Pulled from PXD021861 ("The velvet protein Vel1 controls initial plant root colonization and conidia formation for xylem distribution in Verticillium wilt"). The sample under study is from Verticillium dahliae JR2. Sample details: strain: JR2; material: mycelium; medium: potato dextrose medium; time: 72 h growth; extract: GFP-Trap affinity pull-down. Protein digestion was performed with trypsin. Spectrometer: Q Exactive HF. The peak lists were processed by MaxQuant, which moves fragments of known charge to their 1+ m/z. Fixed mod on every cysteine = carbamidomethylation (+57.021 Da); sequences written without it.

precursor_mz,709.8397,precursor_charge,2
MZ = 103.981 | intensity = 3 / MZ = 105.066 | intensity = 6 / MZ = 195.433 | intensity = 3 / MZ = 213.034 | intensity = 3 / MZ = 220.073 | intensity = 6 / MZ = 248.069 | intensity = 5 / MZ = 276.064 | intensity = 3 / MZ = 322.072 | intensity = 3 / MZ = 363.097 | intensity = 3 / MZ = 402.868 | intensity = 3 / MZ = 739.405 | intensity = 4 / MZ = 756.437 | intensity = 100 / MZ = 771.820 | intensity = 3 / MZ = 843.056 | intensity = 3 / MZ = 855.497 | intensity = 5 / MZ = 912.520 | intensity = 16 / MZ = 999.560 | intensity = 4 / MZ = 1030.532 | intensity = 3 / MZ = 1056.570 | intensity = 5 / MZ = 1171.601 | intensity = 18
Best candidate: SCDGSGVPVNALSR (prob. 0.90)
Mods: only the fixed ones | Chemical formula: C56H95N19O22S | Error: +2.0 ppm | Share of listed intensity explained: 86% | Neutral mass: 1417.665 Da | Stretches of unproven order: S1-C2, P8-R14
Peaks accounted for:
220.073  a2
248.069  b2
276.064  CD internal
363.097  b3
739.405  y7-NH3
756.437  y7
855.497  y8
912.520  y9
999.560  y10
1056.570  y11
1171.601  y12